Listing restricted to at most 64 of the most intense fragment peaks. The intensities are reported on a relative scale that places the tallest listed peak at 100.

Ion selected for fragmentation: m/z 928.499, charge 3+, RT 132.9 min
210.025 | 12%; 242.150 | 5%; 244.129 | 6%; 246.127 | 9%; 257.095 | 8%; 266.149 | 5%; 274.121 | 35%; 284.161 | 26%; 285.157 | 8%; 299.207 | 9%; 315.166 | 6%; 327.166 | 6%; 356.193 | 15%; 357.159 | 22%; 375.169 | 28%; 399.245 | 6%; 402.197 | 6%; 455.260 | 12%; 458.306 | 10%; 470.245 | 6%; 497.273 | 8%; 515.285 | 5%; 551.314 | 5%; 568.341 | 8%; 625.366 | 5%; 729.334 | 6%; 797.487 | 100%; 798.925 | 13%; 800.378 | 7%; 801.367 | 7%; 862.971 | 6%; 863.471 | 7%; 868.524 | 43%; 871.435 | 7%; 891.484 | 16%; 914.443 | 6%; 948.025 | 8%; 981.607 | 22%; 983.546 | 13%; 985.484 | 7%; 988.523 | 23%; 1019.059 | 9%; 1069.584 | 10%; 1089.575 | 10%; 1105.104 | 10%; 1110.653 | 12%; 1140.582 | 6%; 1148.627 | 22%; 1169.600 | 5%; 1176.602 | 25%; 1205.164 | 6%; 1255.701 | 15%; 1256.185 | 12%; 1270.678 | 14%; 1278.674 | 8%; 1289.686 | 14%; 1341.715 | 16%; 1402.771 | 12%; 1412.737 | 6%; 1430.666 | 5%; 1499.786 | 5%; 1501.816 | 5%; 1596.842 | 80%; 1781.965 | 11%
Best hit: LC(+57.02)TLSATAALGKPSAAC(+57.02)ELAPLEAVIR, probability 99%
Share of listed intensity explained: 68%
Protein match: TRUD domain-containing protein (LtaPh_1112700, A0A640KAZ6)
Organism: Leishmania tarentolae
Fragment ions:
y4	458.306
y7	797.487
y7^2	399.245
y8	868.524
y9	981.607
y10	1110.653
y11	1270.678
y12	1341.715
y14	1499.786
y15	1596.842
y15^2	798.925
y16^2	862.971
y17	1781.965
y17^2	891.484
y18^2	948.025
y19^2	983.546
y20^2	1019.059
y21^2	1069.584
y22^2	1105.104
y23^2	1148.627
y24^2	1205.164
y25^2	1255.701
b2	274.121
b3	375.169
b3-18	357.159
b4-18	470.245
b9-18	871.435
b20-17^2	985.484
a2	246.127
int. ALG	242.150
int. ATA	244.129
int. LGK	299.207
int. ATAA	315.166
int. PSAA	327.166
y16^2 iso1	863.471
Further peaks fit a co-eluting peptide: NVAAVLLSTPTAAMTLQR, charge 2, m/z 929.02; its peaks: b3 285.157, b4 356.193, b5 455.260, b6 568.341, y9 988.523, y10 1089.575, y11 1176.602, y12 1289.686, y13 1402.771

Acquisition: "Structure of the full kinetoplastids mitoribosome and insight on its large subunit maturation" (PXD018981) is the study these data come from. Species in the dataset: Leishmania tarentolae and Trypanosoma cruzi cruzi. Proteins were cut into peptides with trypsin. Precursors were fragmented using HCD; instrument: Q Exactive.